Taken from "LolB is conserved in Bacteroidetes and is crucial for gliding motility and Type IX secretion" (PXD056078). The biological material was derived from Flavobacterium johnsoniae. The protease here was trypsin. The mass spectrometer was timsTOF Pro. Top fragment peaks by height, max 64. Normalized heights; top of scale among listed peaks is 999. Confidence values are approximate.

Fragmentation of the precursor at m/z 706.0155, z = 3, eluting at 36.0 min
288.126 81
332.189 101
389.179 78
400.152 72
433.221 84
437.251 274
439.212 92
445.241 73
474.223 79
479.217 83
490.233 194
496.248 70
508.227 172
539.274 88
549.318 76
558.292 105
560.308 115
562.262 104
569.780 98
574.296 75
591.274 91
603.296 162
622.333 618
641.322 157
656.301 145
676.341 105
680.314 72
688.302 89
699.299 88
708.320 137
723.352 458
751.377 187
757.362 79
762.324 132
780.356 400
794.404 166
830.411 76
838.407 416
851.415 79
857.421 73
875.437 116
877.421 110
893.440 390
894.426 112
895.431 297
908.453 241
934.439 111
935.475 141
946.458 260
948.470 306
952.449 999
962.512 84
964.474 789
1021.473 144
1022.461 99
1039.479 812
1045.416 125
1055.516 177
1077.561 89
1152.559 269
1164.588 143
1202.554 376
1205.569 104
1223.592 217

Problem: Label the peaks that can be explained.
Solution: y3 at 437.25 | y5 at 622.33 | y6 at 751.38 | y7 at 838.41 | y8 at 895.43 | y9 at 952.45 | y10 at 1039.48 | y11 at 1152.56 | y12 at 1223.59 | b8 at 780.36 | b9 at 893.44 | b10 at 964.47 | b11 at 1077.56 | b12 at 1164.59 | y8-H2O at 877.42 | y8-H2O^2 at 439.21 | y9-H2O at 934.44 | y10-H2O at 1021.47 | y10-NH3 at 1022.46 | y12-H2O^2 at 603.30 | b4-H2O at 389.18 | b5-H2O at 490.23 | b6-H2O at 591.27 | b9-H2O at 875.44 | b10-H2O at 946.46

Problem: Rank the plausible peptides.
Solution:
1. TGFTTTNGIALSGGSENAYVR	firm, 99%

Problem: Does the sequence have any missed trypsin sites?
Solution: Zero.

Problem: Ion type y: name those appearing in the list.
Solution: y3, y5, y6, y7, y8, y9, y10, y11 and y12.